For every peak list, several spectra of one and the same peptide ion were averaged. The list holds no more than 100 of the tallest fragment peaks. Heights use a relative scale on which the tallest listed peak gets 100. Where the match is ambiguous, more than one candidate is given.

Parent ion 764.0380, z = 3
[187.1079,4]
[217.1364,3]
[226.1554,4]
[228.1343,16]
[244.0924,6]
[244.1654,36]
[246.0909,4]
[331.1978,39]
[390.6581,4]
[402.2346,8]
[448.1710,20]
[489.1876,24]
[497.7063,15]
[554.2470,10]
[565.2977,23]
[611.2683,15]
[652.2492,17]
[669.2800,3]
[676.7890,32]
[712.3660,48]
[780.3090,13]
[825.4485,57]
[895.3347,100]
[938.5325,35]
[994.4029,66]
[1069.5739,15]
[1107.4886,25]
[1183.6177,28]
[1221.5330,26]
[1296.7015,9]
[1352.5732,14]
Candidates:
  RGC[Carbamidomethyl]DYQDVLNMLLFYASPK (prob. 99%)
PTMs: carbamidomethylation on C3
Formula: C102H156N26O30S2
Monoisotopic mass: 2289.0922 Da
Bonds covered: 14 of 18
Organism: Escherichia coli
Residues whose order the peaks leave open: R1-D4, P18-K19
Matched peaks:
| m/z | ion |
|---|---|
| 226.1554 | y2-H2O |
| 228.1343 | int. LN |
| 244.0924 | int. QD |
| 244.1654 | y2 |
| 246.0909 | int. NM |
| 331.1978 | y3 |
| 390.6581 | b6++ |
| 402.2346 | y4 |
| 448.1710 | b7++ |
| 489.1876 | b4 |
| 497.7063 | b8++ |
| 554.2470 | b9++ |
| 565.2977 | y5 |
| 611.2683 | b10++ |
| 652.2492 | b5 |
| 676.7890 | b11++ |
| 712.3660 | y6 |
| 780.3090 | b6 |
| 825.4485 | y7 |
| 895.3347 | b7 |
| 938.5325 | y8 |
| 994.4029 | b8 |
| 1069.5739 | y9 |
| 1107.4886 | b9 |
| 1183.6177 | y10 |
| 1221.5330 | b10 |
| 1296.7015 | y11 |
| 1352.5732 | b11 |

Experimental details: This one is from Escherichia coli. Precursor fragmentation: HCD.